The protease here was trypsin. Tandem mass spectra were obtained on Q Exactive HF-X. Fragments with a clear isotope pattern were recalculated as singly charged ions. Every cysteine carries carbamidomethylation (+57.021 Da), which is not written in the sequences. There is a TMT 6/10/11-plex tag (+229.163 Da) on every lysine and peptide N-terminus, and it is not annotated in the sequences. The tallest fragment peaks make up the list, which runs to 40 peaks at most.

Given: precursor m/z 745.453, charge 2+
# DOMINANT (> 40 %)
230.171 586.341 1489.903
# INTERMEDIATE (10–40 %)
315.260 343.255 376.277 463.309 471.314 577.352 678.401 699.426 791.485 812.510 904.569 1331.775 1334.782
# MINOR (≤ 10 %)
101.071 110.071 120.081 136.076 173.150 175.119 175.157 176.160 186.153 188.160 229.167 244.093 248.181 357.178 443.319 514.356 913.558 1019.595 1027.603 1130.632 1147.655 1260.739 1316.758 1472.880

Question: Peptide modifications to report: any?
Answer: No, none to report.

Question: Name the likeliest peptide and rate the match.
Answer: LQDILTNSK - 0.99

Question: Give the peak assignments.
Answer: cleaved tag = 230.171, precursor = 1489.903, b3 = 586.341, b1 = 343.255, a1 = 315.260, b4 = 699.426, y4 = 678.401, y1 = 376.277, y5 = 791.485, y3 = 577.352, y6 = 904.569, b5 = 812.510, y2 = 463.309, b2 = 471.314, y8 = 1147.655, y7 = 1019.595, b6 = 913.558, int(QD) = 244.093, b7 = 1027.603, int(QDI) = 357.178, a2 = 443.319, y8-NH3 = 1130.632, imm(Q) = 101.071

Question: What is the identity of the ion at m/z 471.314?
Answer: What appears at m/z 471.314 is b2, namely the first 2 residues (LQ), charge 1+.

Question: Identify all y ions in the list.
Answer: y1, y2, y3, y4, y5, y6, y7 and y8.

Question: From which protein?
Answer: GRIP1-associated protein 1 (GRIPAP1, Q4V328), residues 632 to 640.